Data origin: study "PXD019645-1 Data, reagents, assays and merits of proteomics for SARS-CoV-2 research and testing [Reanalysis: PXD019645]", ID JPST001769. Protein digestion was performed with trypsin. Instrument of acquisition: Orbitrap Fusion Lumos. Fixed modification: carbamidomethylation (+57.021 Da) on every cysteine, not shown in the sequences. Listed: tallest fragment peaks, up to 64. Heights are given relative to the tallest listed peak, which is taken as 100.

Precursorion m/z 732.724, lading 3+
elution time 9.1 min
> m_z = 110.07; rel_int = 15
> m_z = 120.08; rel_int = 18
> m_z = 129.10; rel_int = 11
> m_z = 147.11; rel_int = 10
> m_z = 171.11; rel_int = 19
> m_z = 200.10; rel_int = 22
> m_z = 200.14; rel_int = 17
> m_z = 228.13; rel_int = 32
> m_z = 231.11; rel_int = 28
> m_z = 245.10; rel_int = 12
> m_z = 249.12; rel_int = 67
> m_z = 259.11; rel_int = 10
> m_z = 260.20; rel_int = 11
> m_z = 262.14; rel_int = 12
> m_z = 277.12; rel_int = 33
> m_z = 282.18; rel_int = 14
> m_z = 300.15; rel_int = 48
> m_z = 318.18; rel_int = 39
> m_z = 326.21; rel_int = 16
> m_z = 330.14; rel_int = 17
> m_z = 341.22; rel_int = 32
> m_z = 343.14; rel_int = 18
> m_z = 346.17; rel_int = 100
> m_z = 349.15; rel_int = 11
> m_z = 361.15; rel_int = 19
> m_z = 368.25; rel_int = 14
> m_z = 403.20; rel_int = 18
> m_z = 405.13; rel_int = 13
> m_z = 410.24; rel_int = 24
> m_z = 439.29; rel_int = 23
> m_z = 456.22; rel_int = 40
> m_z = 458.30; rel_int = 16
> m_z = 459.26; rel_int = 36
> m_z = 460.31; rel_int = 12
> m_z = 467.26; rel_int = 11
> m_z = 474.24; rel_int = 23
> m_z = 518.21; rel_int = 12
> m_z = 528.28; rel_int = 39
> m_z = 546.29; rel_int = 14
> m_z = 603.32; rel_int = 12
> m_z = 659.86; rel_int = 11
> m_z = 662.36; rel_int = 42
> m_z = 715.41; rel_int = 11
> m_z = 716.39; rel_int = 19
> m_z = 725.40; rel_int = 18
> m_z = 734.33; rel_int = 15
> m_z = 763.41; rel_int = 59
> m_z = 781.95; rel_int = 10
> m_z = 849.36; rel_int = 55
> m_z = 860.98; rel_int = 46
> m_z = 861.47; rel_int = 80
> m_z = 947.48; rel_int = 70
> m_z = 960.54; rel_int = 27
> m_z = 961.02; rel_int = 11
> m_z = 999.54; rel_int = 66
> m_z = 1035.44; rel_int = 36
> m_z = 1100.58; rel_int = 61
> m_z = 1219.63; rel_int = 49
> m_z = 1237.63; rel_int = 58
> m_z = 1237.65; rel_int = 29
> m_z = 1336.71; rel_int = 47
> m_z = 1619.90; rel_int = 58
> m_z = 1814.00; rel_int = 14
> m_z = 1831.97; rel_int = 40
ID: EFAQTGIIVHTHVTPYQVR
Est. probability: 0.99
Modifications: none | Elemental formula: C100H154N28O28 | Explained intensity: 44% | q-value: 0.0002 | Order not shown by the fragments: E1-F2, A3-Q4, H12-V13, P15-R19
What each peak is:
662.36 y5
763.41 y6
999.54 y8
1100.58 y9
1237.65 y10
1336.71 y11
725.40 y12 2+
781.95 y13 2+
1619.90 y14
860.98 y15 2+
960.54 y17 2+
277.12 b2
1219.63 y10-H2O
659.86 y11-H2O 2+
716.39 y12-H2O 2+
1831.97 y16-NH3
259.11 b2-H2O
330.14 b3-H2O
249.12 a2
110.07 immonium H
120.08 immonium F
861.47 y15 2+ isotope